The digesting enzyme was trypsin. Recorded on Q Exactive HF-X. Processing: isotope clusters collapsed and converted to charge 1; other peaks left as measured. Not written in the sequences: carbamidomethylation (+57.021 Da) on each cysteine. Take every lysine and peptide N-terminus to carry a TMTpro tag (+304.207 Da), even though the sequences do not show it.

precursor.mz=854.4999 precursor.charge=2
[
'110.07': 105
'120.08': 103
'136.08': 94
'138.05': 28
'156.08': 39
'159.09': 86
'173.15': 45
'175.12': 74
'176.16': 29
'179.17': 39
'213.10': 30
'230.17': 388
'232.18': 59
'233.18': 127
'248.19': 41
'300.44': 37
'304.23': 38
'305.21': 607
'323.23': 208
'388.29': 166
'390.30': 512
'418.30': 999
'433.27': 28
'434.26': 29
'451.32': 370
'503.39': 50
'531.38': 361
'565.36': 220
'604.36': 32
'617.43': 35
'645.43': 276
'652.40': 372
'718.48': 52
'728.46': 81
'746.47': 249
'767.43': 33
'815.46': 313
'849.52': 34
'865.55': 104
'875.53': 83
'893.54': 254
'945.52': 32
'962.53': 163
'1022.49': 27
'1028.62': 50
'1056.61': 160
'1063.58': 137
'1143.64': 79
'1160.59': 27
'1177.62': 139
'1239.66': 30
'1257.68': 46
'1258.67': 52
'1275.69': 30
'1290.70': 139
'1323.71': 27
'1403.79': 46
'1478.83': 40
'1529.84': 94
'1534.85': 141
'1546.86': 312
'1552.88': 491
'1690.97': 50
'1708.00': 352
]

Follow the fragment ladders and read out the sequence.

The precursor is at m/z 854.4999, its charge is 2+, and its neutral mass is 1706.985 Da.

y series from the C-terminal end, starting value H2O + H+ (19.018):
y1 451.32: +432.30 = K(+304.21)
y2 565.36: +114.04 = N
y3 652.40: +87.04 = S
y4 815.46: +163.06 = Y
y5 962.53: +147.07 = F
y6 1063.58: +101.05 = T
y7 1177.62: +114.04 = N
y8 1290.70: +113.08 = L/I
Subtract the last y ion from the whole peptide (MH+): 417.29 = L/I with the terminal +304.21

b-ion series, N-terminus onward, starting at 1.007 (a proton):
b1 418.30: +417.29 = L/I with the terminal +304.21
b2 531.38: +113.08 = L/I
b3 645.43: +114.05 = N
b4 746.47: +101.04 = T
b5 893.54: +147.07 = F
b6 1056.61: +163.07 = Y
b7 1143.64: +87.03 = S
b8 1257.68: +114.04 = N
Step from the last b ion to MH+ less water: 432.30 = K(+304.21)

Result: IINTFYSNK, 1706.985 Da (calculated). These steps cannot tell L from I.

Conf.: 99%
Matched peaks: 418.30 b1; 305.21 intact tag; 390.30 a1; 652.40 y3; 451.32 y1; 531.38 b2; 1708.00 p; 815.46 y4; 645.43 b3; 893.54 b5; 746.47 b4; 565.36 y2; 962.53 y5; 1056.61 b6; 1290.70 y8; 1177.62 y7; 1063.58 y6; 865.55 a5; 120.08 imm. F; 136.08 imm. Y; 875.53 b5-H2O; 728.46 b4-H2O; 1143.64 b7; 718.48 a4; 1028.62 a6; 503.39 a2; 1257.68 b8; 617.43 a3; 1239.66 b8-H2O; 1160.59 y7-NH3